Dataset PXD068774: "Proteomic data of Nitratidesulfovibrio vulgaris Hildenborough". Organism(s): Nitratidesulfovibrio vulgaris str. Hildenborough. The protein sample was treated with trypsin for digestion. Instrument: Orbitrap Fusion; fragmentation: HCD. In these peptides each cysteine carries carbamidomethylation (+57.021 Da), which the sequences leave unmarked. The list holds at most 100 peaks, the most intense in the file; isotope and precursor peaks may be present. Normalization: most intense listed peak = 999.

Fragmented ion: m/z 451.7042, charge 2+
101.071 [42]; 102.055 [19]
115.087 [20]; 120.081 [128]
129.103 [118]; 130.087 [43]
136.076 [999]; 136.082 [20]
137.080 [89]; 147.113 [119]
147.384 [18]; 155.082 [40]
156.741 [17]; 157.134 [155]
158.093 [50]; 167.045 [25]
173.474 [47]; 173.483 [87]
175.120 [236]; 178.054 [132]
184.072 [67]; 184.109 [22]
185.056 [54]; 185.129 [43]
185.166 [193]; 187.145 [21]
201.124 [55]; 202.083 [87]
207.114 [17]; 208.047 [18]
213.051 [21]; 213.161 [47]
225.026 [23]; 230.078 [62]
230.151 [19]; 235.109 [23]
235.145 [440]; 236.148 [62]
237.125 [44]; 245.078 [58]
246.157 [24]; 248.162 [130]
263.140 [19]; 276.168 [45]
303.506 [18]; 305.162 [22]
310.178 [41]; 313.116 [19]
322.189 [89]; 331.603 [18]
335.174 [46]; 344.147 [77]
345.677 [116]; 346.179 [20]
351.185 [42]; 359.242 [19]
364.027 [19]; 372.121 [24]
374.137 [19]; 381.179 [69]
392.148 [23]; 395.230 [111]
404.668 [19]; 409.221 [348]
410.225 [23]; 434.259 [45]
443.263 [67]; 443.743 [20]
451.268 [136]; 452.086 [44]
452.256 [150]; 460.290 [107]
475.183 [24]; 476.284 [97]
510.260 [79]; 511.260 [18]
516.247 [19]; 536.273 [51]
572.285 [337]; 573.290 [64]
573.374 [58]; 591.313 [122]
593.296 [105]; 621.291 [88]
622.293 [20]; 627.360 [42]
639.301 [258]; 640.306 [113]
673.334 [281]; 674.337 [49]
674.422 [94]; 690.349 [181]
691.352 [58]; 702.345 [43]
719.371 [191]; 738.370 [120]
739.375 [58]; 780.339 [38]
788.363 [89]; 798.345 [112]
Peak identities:
120.081: imm. F
136.076: imm. Y
137.080: imm. Y 13C
158.093: y1-NH3
175.120: y1
202.083: a2
213.051: b2-NH3
230.078: b2
305.162: y2-NH3
313.116: b3-H2O
322.189: y2
409.221: y3
410.225: y3 13C
572.285: y4
573.290: y4 13C
673.334: y5
674.337: y5 13C
788.363: y6
Candidate peptides:
- NDTYSFR 99%
Mass error: +0.9 ppm | Backbone bonds with an ion: 6 of 6 | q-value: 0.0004 | Organism: Nitratidesulfovibrio vulgaris | Order not fixed by the main ion series: none
Probable co-eluting peptide: QTTLTLAR, charge 2, m/z 452.27; its peaks: y2 246.157, y3 359.242, y4 460.290, y5 573.374, y6 674.422